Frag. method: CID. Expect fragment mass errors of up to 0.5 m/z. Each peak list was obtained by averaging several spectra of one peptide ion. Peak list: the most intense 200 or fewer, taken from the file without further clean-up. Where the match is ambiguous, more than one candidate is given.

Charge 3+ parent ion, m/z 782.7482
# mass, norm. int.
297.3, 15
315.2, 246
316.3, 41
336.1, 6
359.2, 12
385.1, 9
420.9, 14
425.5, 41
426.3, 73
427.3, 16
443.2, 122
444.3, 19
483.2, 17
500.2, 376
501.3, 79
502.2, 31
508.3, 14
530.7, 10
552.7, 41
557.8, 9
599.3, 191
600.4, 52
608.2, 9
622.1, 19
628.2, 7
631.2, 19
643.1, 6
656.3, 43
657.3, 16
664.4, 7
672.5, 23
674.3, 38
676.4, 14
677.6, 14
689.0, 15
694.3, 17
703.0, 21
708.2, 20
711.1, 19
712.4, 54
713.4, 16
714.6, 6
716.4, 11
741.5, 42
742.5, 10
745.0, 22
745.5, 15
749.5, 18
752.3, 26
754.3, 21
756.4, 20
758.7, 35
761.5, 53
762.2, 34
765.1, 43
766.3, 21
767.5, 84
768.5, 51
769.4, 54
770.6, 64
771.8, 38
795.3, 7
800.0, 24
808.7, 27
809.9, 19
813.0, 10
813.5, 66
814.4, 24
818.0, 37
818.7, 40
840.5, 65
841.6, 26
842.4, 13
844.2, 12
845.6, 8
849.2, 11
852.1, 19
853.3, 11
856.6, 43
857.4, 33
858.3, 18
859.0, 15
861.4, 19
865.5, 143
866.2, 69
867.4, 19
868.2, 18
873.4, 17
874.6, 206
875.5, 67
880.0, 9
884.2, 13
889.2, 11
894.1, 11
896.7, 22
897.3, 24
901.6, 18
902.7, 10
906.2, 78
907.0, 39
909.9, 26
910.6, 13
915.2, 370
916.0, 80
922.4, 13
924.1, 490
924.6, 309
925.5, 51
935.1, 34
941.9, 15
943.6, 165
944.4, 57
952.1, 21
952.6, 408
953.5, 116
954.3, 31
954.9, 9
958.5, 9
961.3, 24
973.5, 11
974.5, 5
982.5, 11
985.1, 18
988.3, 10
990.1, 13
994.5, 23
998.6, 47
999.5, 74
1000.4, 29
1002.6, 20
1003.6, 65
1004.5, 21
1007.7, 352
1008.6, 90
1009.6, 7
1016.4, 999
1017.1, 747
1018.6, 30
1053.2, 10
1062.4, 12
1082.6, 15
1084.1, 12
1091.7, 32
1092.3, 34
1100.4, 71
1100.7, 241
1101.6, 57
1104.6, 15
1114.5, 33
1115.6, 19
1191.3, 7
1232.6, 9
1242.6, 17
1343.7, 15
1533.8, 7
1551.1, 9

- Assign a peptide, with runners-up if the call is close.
  #1 RTTPSIIAYTQDGETLVGQPAK, 99%

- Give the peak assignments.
  b19(2+) (1016.4), b17(2+) (924.1), b18(2+) (952.6), y5 (500.2), b17-H2O(2+) (915.2), b19-H2O(2+) (1007.7), y3 (315.2), b21(2+) (1100.7), b16(2+) (874.6), y6 (599.3), b18-H2O(2+) (943.6), b16-H2O(2+) (865.5), y4 (443.2), b14(2+) (767.5), y5 isotope (501.3), y10 (999.5), y8 (813.5), b8 (840.5), b9 (1003.6), y7 (712.4), b7 (769.4), y6 isotope (600.4), b6 (656.3), b12(2+) (674.3), b15(2+) (818.0), y11 (1114.5), y10 isotope (1000.4), b8 isotope (841.6), y8 isotope (814.4), y19(2+) (994.5), y13(2+) (672.5), b13(2+) (703.0), b9 isotope (1004.5), y11 isotope (1115.6), y4 isotope (444.3), y7 isotope (713.4), b6 isotope (657.3)

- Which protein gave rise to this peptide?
  Chaperone protein DnaK (dnaK, P0A6Y8), residues 34 to 55.